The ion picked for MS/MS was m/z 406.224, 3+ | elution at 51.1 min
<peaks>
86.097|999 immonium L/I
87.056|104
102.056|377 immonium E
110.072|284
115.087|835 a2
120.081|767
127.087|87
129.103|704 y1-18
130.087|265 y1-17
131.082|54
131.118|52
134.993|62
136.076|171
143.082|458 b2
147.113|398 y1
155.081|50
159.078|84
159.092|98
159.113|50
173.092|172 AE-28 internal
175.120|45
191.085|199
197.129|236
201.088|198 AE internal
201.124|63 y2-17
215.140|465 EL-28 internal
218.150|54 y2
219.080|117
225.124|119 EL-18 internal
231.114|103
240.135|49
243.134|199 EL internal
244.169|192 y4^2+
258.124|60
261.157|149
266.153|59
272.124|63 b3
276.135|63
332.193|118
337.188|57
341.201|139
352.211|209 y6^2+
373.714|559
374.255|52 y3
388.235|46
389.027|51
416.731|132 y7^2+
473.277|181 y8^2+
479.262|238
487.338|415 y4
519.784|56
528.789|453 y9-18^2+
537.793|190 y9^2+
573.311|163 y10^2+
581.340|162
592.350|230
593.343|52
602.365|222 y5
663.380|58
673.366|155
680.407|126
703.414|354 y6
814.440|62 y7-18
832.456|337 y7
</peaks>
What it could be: {"AAELETDIRAK": "99%"}
Modifications: none
Formula: C51H89N15O19
Calculated monoisotopic mass: 1215.6459 Da
Backbone bonds with an ion: 10 of 10
Protein: Pre-mRNA-processing factor 6 (Prpf6, Q91YR7)
Position in protein: 379-389
Species: Mus musculus
Neutral mass: 1215.650 Da
Order not shown by the fragments: none
Looks chimeric with: M[Oxidation]ALFAGGK, 2+, precursor 405.71. Ions: 219.080 b2, 261.157 y3, 332.193 y4, 479.262 y5, 592.350 y6, 663.380 y7

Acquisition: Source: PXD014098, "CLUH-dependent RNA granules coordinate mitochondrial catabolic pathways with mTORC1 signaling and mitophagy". Species sampled: Mus musculus. Conditions of this sample: material: primary hepatocytes; genotype: liver-specific Cluh knockout. The protein sample was treated with trypsin for digestion. Recorded with HCD fragmentation (instrument: Q Exactive).